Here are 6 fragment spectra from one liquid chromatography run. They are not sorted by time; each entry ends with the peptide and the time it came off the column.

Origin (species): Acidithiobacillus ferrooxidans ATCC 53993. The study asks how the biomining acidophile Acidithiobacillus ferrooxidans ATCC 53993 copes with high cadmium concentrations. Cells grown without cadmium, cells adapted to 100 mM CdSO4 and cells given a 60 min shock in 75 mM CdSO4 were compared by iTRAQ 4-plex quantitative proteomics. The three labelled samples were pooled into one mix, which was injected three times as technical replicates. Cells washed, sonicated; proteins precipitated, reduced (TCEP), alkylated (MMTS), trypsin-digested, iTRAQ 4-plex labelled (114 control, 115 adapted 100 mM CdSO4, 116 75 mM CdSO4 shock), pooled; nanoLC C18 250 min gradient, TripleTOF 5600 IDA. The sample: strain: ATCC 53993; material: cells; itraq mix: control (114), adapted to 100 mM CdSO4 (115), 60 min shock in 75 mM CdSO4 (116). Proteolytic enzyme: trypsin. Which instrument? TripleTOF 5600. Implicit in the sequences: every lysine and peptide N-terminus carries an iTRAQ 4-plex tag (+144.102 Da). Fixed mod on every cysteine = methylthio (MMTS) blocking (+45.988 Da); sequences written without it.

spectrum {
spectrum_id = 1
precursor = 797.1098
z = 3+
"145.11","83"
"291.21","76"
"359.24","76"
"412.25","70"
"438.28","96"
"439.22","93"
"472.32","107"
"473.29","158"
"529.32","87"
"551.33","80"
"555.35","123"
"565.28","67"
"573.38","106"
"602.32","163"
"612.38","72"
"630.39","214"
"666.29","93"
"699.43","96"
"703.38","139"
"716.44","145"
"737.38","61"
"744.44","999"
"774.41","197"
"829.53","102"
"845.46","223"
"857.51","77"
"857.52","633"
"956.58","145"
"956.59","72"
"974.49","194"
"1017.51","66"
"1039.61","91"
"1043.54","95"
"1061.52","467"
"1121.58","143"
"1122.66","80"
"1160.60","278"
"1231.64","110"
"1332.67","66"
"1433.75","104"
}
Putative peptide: LTLTGNIVTTAVSEAATEGQIR
Confidence: 0.99
Assignments:
whole tag: 145.11
b2: 359.24
b3: 472.32
y4: 473.29
b4: 573.38
y5: 602.32
b5-H2O: 612.38
b5: 630.39
y6: 703.38
a6: 716.44
b6: 744.44
y7: 774.41
a7: 829.53
y8: 845.46
b7: 857.52
b8: 956.59
y9: 974.49
b9-H2O: 1039.61
y10: 1061.52
y11: 1160.60
y12: 1231.64
y13: 1332.67
y14: 1433.75
RT: 147.6 min

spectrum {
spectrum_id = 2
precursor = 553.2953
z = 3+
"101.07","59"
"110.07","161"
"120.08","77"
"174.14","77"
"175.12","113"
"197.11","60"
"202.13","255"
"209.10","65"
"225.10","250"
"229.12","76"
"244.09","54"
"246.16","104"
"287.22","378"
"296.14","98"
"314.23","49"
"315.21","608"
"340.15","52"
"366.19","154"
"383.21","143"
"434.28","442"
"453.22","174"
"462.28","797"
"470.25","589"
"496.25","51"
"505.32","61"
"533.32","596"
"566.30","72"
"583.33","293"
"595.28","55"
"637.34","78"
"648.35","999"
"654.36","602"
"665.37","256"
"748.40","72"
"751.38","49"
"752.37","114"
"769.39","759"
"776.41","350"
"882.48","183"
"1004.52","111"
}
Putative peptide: GIFADQLDAISHAR
Confidence: 0.99
Assignments:
Imm-Q: 101.07
Imm-H: 110.07
Imm-F: 120.08
a1: 174.14
y1: 175.12
b1: 202.13
int(HA): 209.10
int(SH): 225.10
int(DQ): 244.09
y2: 246.16
a2: 287.22
int(SHA): 296.14
b2: 315.21
y3-NH3: 366.19
y3: 383.21
a3: 434.28
y4-NH3: 453.22
b3: 462.28
y4: 470.25
a4: 505.32
b4: 533.32
y5-NH3: 566.30
y5: 583.33
y6-NH3: 637.34
b5: 648.35
y6: 654.36
a6: 748.40
y7-H2O: 751.38
y7-NH3: 752.37
y7: 769.39
b6: 776.41
y8: 882.48
b8: 1004.52
RT: 104.4 min

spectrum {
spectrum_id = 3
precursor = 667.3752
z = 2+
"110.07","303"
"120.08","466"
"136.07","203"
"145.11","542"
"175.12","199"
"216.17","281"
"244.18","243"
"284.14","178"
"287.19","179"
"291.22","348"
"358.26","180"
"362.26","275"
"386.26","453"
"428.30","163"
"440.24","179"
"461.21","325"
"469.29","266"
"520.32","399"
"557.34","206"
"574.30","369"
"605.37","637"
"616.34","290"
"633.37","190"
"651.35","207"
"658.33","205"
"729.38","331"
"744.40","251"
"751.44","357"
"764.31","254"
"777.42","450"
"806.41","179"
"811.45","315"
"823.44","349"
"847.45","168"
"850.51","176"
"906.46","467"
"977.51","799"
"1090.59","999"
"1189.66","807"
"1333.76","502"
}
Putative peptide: VLAEGDFLAVR
Confidence: 0.99
Assignments:
Imm-F: 120.08
y1: 175.12
b1: 244.18
b3: 428.30
b4: 557.34
y5: 605.37
b6: 729.38
y7: 777.42
y8: 906.46
y9: 977.51
y10: 1090.59
prec: 1333.76
RT: 106.3 min

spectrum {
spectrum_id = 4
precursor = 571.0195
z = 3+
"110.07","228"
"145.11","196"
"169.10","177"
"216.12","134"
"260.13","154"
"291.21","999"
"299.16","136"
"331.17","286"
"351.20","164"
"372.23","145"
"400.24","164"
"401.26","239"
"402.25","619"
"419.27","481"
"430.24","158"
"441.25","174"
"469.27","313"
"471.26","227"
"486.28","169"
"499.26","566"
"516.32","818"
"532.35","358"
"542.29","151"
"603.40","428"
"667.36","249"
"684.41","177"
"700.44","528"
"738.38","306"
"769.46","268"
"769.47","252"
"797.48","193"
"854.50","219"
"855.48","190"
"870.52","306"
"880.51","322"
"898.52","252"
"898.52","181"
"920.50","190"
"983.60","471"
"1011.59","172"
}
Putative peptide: ANRPTLTLPALQK
Confidence: 0.99
Assignments:
whole tag: 145.11
y1: 291.21
y2-NH3: 402.25
y2: 419.27
b7-NH3++: 441.25
b3-NH3: 469.27
b3: 486.28
y4: 603.40
b5-NH3: 667.36
y5: 700.44
b6: 797.48
a7: 870.52
b7-H2O: 880.51
b7: 898.52
RT: 88.7 min

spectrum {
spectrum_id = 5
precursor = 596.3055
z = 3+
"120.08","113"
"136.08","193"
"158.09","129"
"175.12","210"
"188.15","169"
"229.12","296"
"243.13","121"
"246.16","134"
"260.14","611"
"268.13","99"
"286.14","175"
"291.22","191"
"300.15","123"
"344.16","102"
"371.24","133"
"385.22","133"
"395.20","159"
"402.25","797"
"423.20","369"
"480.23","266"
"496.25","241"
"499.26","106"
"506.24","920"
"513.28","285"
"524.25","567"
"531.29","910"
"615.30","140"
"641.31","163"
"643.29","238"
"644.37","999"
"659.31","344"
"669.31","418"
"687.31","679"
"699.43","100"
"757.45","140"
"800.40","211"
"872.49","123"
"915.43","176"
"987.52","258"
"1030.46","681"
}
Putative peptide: DYTYIDDIIEGVAR
Confidence: 0.99
Assignments:
Imm-Y: 136.08
y1: 175.12
int(IE): 243.13
b1: 260.14
int(EGV-H2O): 268.13
int(EGV): 286.14
y4-NH3: 385.22
a2: 395.20
y4: 402.25
b2: 423.20
a3: 496.25
b3-H2O: 506.24
y5-H2O: 513.28
b3: 524.25
y5: 531.29
y6: 644.37
b4-H2O: 669.31
b4: 687.31
y7: 757.45
b5: 800.40
y8: 872.49
b6: 915.43
y9: 987.52
b7: 1030.46
RT: 145.2 min

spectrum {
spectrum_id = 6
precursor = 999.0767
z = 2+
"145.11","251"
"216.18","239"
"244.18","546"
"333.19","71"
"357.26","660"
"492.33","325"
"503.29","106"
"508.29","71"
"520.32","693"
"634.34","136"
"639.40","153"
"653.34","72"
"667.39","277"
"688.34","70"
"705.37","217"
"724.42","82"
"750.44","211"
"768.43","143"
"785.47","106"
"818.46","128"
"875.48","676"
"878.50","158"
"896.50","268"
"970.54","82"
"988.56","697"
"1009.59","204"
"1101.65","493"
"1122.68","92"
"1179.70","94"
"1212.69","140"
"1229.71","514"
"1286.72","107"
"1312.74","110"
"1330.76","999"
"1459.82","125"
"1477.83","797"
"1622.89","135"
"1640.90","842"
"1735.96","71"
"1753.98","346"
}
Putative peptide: VIYFTQLLGLAMGLSAR
Confidence: 0.99
Assignments:
whole tag: 145.11
a1: 216.18
b1: 244.18
y3: 333.19
b2: 357.26
a3: 492.33
y5: 503.29
b3: 520.32
y6: 634.34
a4: 639.40
b4: 667.39
y7-NH3: 688.34
y7: 705.37
b5-H2O: 750.44
b5: 768.43
y8: 818.46
y9: 875.48
b6-H2O: 878.50
b6: 896.50
y10-H2O: 970.54
y10: 988.56
b7: 1009.59
y11: 1101.65
b8: 1122.68
b9: 1179.70
y12-NH3: 1212.69
y12: 1229.71
y13-H2O: 1312.74
y13: 1330.76
y14-H2O: 1459.82
y14: 1477.83
y15-H2O: 1622.89
y15: 1640.90
y16-H2O: 1735.96
y16: 1753.98
RT: 191.1 min